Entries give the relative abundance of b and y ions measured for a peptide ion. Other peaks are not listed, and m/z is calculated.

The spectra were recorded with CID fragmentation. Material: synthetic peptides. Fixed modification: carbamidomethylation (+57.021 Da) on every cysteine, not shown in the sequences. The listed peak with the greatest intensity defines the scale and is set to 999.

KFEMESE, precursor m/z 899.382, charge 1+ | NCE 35
	276.17: 48 = b2
	364.14: 24 = y3
	405.21: 164 = b3
	495.18: 79 = y4
	536.25: 278 = b4
	624.22: 146 = y5
	665.30: 999 = b5
	752.33: 686 = b6
	771.29: 223 = y6

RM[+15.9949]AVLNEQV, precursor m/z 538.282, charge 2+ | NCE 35
	246.14: 54 = y2
	294.17: 8 = b5(2+)
	304.14: 8 = b2
	351.19: 47 = b6(2+)
	375.18: 73 = b3
	375.19: 73 = y3
	415.71: 208 = b7(2+)
	474.25: 283 = b4
	479.74: 999 = b8(2+)
	489.23: 271 = y4
	587.33: 148 = b5
	602.31: 47 = y5
	701.38: 143 = b6
	701.38: 143 = y6
	772.42: 20 = y7
	830.42: 191 = b7
	919.46: 2 = y8
	958.48: 41 = b8

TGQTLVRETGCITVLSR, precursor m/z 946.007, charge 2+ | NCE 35
	287.14: 43 = b3
	375.24: 194 = y3
	388.18: 93 = b4
	443.24: 45 = b8(2+)
	453.25: 80 = y8(2+)
	474.30: 154 = y4
	493.77: 58 = b9(2+)
	501.27: 121 = b5
	522.28: 60 = b10(2+)
	568.29: 102 = y10(2+)
	575.35: 268 = y5
	600.34: 126 = b6
	602.29: 116 = b11(2+)
	646.34: 269 = y11(2+)
	658.84: 68 = b12(2+)
	688.44: 182 = y6
	695.88: 163 = y12(2+)
	709.36: 194 = b13(2+)
	752.42: 262 = y13(2+)
	756.44: 327 = b7
	758.89: 207 = b14(2+)
	802.94: 361 = y14(2+)
	815.44: 181 = b15(2+)
	848.47: 276 = y7
	866.97: 272 = y15(2+)
	885.48: 437 = b8
	895.48: 267 = y16(2+)
	905.49: 999 = y8
	986.53: 237 = b9
	1006.53: 886 = y9
	1043.55: 186 = b10
	1135.58: 949 = y10
	1203.58: 165 = b11
	1291.68: 70 = y11
	1316.66: 293 = b12
	1390.75: 57 = y12
	1417.71: 319 = b13
	1503.83: 75 = y13
	1516.78: 476 = b14
	1629.86: 300 = b15
	1716.89: 378 = b16

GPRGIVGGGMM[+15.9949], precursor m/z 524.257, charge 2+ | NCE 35
	155.08: 3 = b2
	166.05: 370 = y1
	241.15: 5 = b5(2+)
	297.09: 152 = y2
	311.18: 69 = b3
	319.19: 6 = b7(2+)
	354.12: 128 = y3
	368.20: 16 = b4
	376.21: 30 = b9(2+)
	411.14: 162 = y4
	441.73: 138 = b10(2+)
	447.22: 9 = y9(2+)
	468.16: 715 = y5
	481.29: 367 = b5
	567.23: 291 = y6
	580.36: 918 = b6
	637.38: 162 = b7
	680.31: 14 = y7
	694.40: 230 = b8
	737.33: 71 = y8
	751.42: 220 = b9
	882.46: 999 = b10
	893.43: 4 = y9

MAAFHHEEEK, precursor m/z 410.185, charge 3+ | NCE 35
	147.11: 10 = y1
	203.08: 76 = b2
	203.10: 76 = y3(2+)
	267.62: 1 = y4(2+)
	274.12: 19 = b3
	276.16: 68 = y2
	279.63: 4 = b5(2+)
	336.15: 55 = y5(2+)
	348.16: 9 = b6(2+)
	404.68: 72 = y6(2+)
	421.19: 1 = b4
	477.20: 126 = b8(2+)
	478.22: 104 = y7(2+)
	513.74: 999 = y8(2+)
	534.24: 18 = y4
	541.72: 34 = b9(2+)
	549.25: 987 = y9(2+)
	558.25: 15 = b5
	671.30: 23 = y5
	695.31: 3 = b6
	808.36: 7 = y6
	824.35: 1 = b7
	953.39: 1 = b8
	955.43: 1 = y7

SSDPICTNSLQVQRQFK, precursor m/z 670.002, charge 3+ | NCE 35
	289.67: 3 = y4(2+)
	290.10: 40 = b3
	294.18: 1 = y2
	387.15: 6 = b4
	403.24: 4 = y6(2+)
	422.24: 3 = y3
	467.27: 6 = y7(2+)
	500.24: 22 = b5
	523.81: 6 = y8(2+)
	578.34: 7 = y4
	624.35: 24 = y10(2+)
	660.27: 21 = b6
	674.87: 5 = y11(2+)
	706.40: 5 = y5
	754.89: 220 = y12(2+)
	761.31: 11 = b7
	793.88: 5 = b14(2+)
	805.47: 14 = y6
	857.91: 5 = b15(2+)
	859.95: 999 = y14(2+)
	875.36: 15 = b8
	917.47: 519 = y15(2+)
	931.45: 8 = b16(2+)
	933.53: 5 = y7
	960.98: 8 = y16(2+)
	962.39: 3 = b9
	1046.61: 1 = y8
	1075.47: 2 = b10
	1133.64: 1 = y9
	1247.69: 1 = y10
	1302.60: 1 = b12
	1621.85: 1 = y13

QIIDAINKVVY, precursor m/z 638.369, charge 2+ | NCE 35
	182.08: 1 = y1
	311.68: 4 = y5(2+)
	461.26: 2 = y8(2+)
	508.31: 36 = y4
	541.30: 70 = b5
	547.83: 999 = b10(2+)
	574.34: 4 = y10(2+)
	622.36: 73 = y5
	654.38: 108 = b6
	735.44: 92 = y6
	768.43: 67 = b7
	806.48: 72 = y7
	896.52: 183 = b8
	921.50: 108 = y8
	995.59: 942 = b9
	1034.59: 140 = y9
	1094.66: 290 = b10
	1147.67: 2 = y10

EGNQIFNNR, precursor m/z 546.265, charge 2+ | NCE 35
	175.12: 51 = y1
	187.07: 4 = b2
	275.64: 4 = y4(2+)
	289.16: 231 = y2
	301.11: 37 = b3
	332.18: 2 = y5(2+)
	396.21: 37 = y6(2+)
	403.20: 833 = y3
	429.17: 80 = b4
	453.23: 97 = y7(2+)
	542.26: 1 = b5
	550.27: 999 = y4
	663.36: 616 = y5
	689.33: 49 = b6
	791.42: 78 = y6
	803.37: 16 = b7
	905.46: 7 = y7
	917.41: 9 = b8
	962.48: 3 = y8

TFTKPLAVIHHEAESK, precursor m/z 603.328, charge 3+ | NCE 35
	234.14: 173 = y2
	249.12: 84 = b2
	282.14: 24 = y5(2+)
	288.16: 25 = b5(2+)
	350.17: 84 = b3
	350.67: 84 = y6(2+)
	363.19: 23 = y3
	380.22: 12 = b7(2+)
	419.20: 158 = y7(2+)
	434.22: 96 = y4
	475.74: 69 = y8(2+)
	486.30: 63 = b9(2+)
	525.27: 75 = y9(2+)
	554.83: 176 = b10(2+)
	563.27: 114 = y5
	575.32: 296 = b5
	617.33: 47 = y11(2+)
	623.36: 56 = b11(2+)
	665.86: 914 = y12(2+)
	687.88: 105 = b12(2+)
	688.40: 288 = b6
	700.33: 297 = y6
	723.40: 141 = b13(2+)
	729.91: 199 = y13(2+)
	759.44: 83 = b7
	780.43: 701 = y14(2+)
	787.92: 999 = b14(2+)
	831.44: 80 = b15(2+)
	837.38: 174 = y7
	853.96: 19 = y15(2+)
	858.51: 117 = b8
	950.47: 54 = y8
	971.59: 128 = b9
	1049.54: 15 = y9
	1108.65: 34 = b10
	1120.57: 10 = y10
	1233.66: 1 = y11
	1330.71: 13 = y12

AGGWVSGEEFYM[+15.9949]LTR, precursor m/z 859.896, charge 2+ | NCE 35
	276.17: 38 = y2
	372.17: 101 = b4
	389.25: 56 = y3
	471.24: 185 = b5
	488.23: 1 = y7(2+)
	536.29: 135 = y4
	552.76: 3 = y8(2+)
	558.27: 66 = b6
	581.27: 5 = y9(2+)
	615.29: 22 = b7
	624.78: 7 = y10(2+)
	674.32: 32 = y11(2+)
	699.35: 206 = y5
	744.33: 76 = b8
	767.36: 73 = y12(2+)
	795.87: 68 = y13(2+)
	824.38: 12 = y14(2+)
	846.42: 194 = y6
	873.37: 35 = b9
	975.46: 261 = y7
	1020.44: 110 = b10
	1104.50: 121 = y8
	1161.52: 464 = y9
	1183.51: 101 = b11
	1248.56: 999 = y10
	1330.54: 63 = b12
	1347.62: 297 = y11
	1443.62: 71 = b13
	1544.67: 69 = b14
	1590.73: 1 = y13
	1647.75: 1 = y14

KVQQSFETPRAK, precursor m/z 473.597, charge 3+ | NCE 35
	147.11: 26 = y1
	187.63: 1 = y3(2+)
	218.15: 58 = y2
	228.17: 95 = b2
	236.16: 131 = y4(2+)
	286.16: 48 = b5(2+)
	286.68: 507 = y5(2+)
	351.20: 101 = y6(2+)
	356.23: 103 = b3
	359.70: 29 = b6(2+)
	374.25: 38 = y3
	424.73: 116 = y7(2+)
	471.30: 33 = y4
	474.74: 1 = b8(2+)
	484.29: 75 = b4
	523.27: 126 = b9(2+)
	532.28: 54 = y9(2+)
	571.32: 321 = b5
	572.35: 818 = y5
	596.31: 467 = y10(2+)
	601.32: 50 = b10(2+)
	636.84: 399 = b11(2+)
	645.84: 999 = y11(2+)
	701.39: 622 = y6
	718.39: 228 = b6
	847.43: 256 = b7
	848.46: 187 = y7
	935.49: 27 = y8
	948.48: 24 = b8
	1045.53: 3 = b9
	1063.55: 15 = y9

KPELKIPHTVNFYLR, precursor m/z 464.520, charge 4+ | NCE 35
	144.61: 5 = y2(2+)
	175.12: 51 = y1
	178.10: 3 = b3(2+)
	199.46: 12 = b5(3+)
	226.14: 89 = y3(2+)
	226.15: 89 = b2
	269.51: 2 = b7(3+)
	288.20: 679 = y2
	298.69: 10 = b5(2+)
	299.67: 198 = y4(2+)
	315.20: 28 = b8(3+)
	348.88: 88 = b9(3+)
	355.20: 283 = b3
	355.23: 283 = b6(2+)
	356.69: 89 = y5(2+)
	381.90: 262 = b10(3+)
	382.87: 41 = y9(3+)
	403.76: 13 = b7(2+)
	406.23: 16 = y6(2+)
	420.57: 349 = y10(3+)
	451.27: 999 = y3
	468.28: 21 = b4
	472.29: 60 = b8(2+)
	500.96: 665 = y12(3+)
	522.81: 97 = b9(2+)
	523.29: 97 = b13(3+)
	525.28: 32 = y8(2+)
	543.98: 42 = y13(3+)
	572.35: 178 = b10(2+)
	573.81: 281 = y9(2+)
	576.33: 218 = y14(3+)
	596.38: 94 = b5
	598.33: 309 = y4
	629.37: 510 = b11(2+)
	630.35: 196 = y10(2+)
	694.40: 358 = y11(2+)
	702.90: 368 = b12(2+)
	709.46: 11 = b6
	712.38: 553 = y5
	750.94: 7 = y12(2+)
	784.44: 18 = b13(2+)
	806.51: 1 = b7
	811.45: 17 = y6
	815.46: 18 = y13(2+)
	912.49: 7 = y7